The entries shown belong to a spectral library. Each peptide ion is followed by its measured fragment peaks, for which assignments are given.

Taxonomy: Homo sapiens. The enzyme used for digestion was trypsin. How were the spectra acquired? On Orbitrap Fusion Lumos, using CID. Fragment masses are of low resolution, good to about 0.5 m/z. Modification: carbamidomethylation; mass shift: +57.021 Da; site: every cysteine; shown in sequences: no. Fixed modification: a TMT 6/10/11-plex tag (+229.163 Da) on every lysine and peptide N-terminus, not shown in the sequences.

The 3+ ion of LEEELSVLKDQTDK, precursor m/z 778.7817
376.3 32 y1
509.3 10
601.4 10 b3
640.5 10
653.4 14 y7++
656.6 15
657.4 11
696.7 11
698.4 18
702.5 15
703.4 13
720.4 31 y4
726.4 10
727.1 14
730.4 11 b4
746.5 15 y9++
750.6 31 b9++
756.2 11
758.5 12
760.8 22
763.8 12
766.6 12
767.4 9
769.8 23
770.5 9
772.8 26
803.1 20 y10++
808.0 100 b10++
818.3 9
820.6 10
823.2 13
833.9 10
835.5 16 y5
843.6 10 b5
856.7 9
867.6 22 y11++
872.0 25 b11++
875.4 9
887.2 15
900.5 19
908.9 16
912.8 14
913.5 12
917.8 24
918.6 18
922.5 13 b12++
930.6 18 b6
931.8 15
950.0 9
979.3 14
980.2 83 b13++
988.8 16
996.6 36 y13++
1011.5 13
1013.0 9
1023.6 11
1053.0 19
1053.6 11
1080.3 22
1081.3 12
1088.9 78
1089.9 92
1090.7 65
1142.6 10 b8
Chance of being right: 99%

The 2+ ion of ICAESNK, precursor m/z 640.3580
230.2 12
247.2 4
315.5 5 a1
343.4 8 b1
376.3 8 y1
446.4 4
501.2 4
503.4 6 b2
552.4 3
560.3 6 y3-NH3
561.5 4
562.4 5
574.6 5
577.4 15 y3
582.6 3
586.9 4
588.0 3
595.2 8
596.4 4
597.5 4
602.9 3
604.7 7
607.6 3
608.6 23
609.5 10
610.6 7
612.4 4
613.5 3
616.3 4
617.6 5
618.6 15
619.5 12
620.7 4
621.6 3
622.5 25
623.3 10
624.3 13
625.5 6
627.9 8
628.9 4
629.9 3
631.5 100 p-H2O++
632.4 7
634.6 8
635.5 3
703.4 9 b4
706.5 4 y4
777.5 8 y5
834.4 4
836.7 18
837.5 4
881.6 4
904.5 8 b6
920.5 3 y6-NH3
922.5 4
937.5 23 y6
938.6 3 y6 isotope
1033.5 5
1050.6 8
1121.6 10
1122.6 23
1123.6 13
1124.7 4
1125.6 12
Chance of being right: 98%

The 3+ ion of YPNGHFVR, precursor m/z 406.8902
175.1 1
212.2 1
274.2 3 y2
279.8 8 y4++
290.8 2
308.3 4 y5++
339.3 1
341.6 3
345.9 1
348.2 3
371.3 1
376.6 2
377.3 8
379.8 1
380.9 1
385.8 13
387.0 3
389.2 3
390.0 1
391.4 9 b5-NH3++
392.3 7
393.3 5
395.1 43
395.7 31
397.7 2
398.4 2
399.7 5 b5++
401.0 100 p-H2O+++
413.9 1
421.3 14 y3
422.3 2 y3 isotope
443.3 4
444.3 1
446.7 1
473.3 3
507.4 2
522.9 2
531.6 1
558.3 2
587.3 2 b3-NH3
587.9 5
604.4 2 b3
615.3 1
643.3 1
661.4 6 b4
662.4 1 b4 isotope
Chance of being right: 99%

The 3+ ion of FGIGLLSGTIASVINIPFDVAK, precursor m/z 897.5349
376.2 10 y1
447.4 9 y2
453.3 7 y6++
546.4 7 y3
547.3 9 b3
586.2 19
595.1 13
598.4 9
623.6 7 y9++
630.9 14 b11++
664.9 17 b12-H2O++
665.5 9
673.9 10 b12++
714.7 100 b13-H2O++
717.3 8 b5
763.3 7
780.2 44 b14++
780.9 15
805.4 7
830.6 11 b6
834.5 6
848.7 7
855.3 9
859.2 10 y14++
860.1 8
861.7 7
866.3 7
870.7 7
876.0 7
876.9 12
877.8 7
879.1 7
880.3 7
881.8 15
884.9 16
885.8 15
886.8 13
887.6 8
888.9 7
905.6 82 y6
906.6 43 y6 isotope
907.7 7
920.6 9
960.8 7
975.2 7
985.8 9
997.4 7
1018.7 11 y7
1065.3 7
1084.8 7
1114.4 6
1132.7 15 y8
1133.7 11 y8 isotope
1141.4 6
1144.6 9
1158.8 11
1188.7 10 b10
1193.4 16
1245.8 19 y9
1246.7 8 y9 isotope
1259.2 7
1259.8 18 b11
1260.8 9 b11 isotope
1787.1 9
Chance of being right: 99%

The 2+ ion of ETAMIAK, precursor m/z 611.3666
230.2 27
248.2 20
303.2 12
331.3 12 a1
355.2 13
356.1 12
357.0 11
359.3 28 b1 or y1-NH3
376.4 28 y1
432.3 10 a2
447.4 52 y2
460.3 22 b2
473.3 19
531.3 35 b3
549.7 20
554.0 12
557.2 11
560.4 33 y3
561.4 10 y3 isotope
566.8 18
567.9 8
571.6 10
572.4 15
578.5 13
579.4 54
581.7 14
588.4 8
589.5 51
590.6 15
591.6 15
592.8 19
593.8 18
595.5 12
596.5 20
599.6 14
600.4 12
602.4 100 p-H2O++
603.1 29
605.4 35
634.3 10
662.4 38 b4
663.3 8 b4 isotope
691.5 43 y4
701.0 19
721.4 10
726.8 10
732.7 62
749.5 8
762.6 44 y5
763.2 22
765.6 17
775.5 48 b5
794.0 17
829.6 8
846.5 24 b6
863.6 62 y6
864.5 11 y6 isotope
919.4 18
992.6 25
1063.7 22
1064.6 56
1065.6 36
1066.6 47
1067.6 39
Chance of being right: 99%